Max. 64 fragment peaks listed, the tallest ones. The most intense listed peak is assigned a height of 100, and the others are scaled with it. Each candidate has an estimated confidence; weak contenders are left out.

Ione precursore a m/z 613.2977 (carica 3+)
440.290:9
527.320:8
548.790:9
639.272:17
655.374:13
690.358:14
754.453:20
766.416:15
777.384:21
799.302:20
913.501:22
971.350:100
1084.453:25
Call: GKDLLQVIGDC(cam)GDEYR (high)
PTMs: carbamidomethylation on C11
Elemental formula: C77H124N22O28S
Cleavages seen: 6 of 15
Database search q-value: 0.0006
Neutral mass: 1836.871 Da
Order taken from the database: G1-L5, G9-D10, G12-R16
Identified fragments: 527.320 (b5), 639.272 (y5), 655.374 (b6), 754.453 (b7), 799.302 (y6), 971.350 (y8), 1084.453 (y9)

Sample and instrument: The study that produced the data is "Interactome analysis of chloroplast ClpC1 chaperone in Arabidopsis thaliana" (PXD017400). Derived from Arabidopsis thaliana. Sample details: material: rosette leaf, StrepTactin affinity eluate. Enzyme used for proteolysis: trypsin. Note that the instrument was Q Exactive.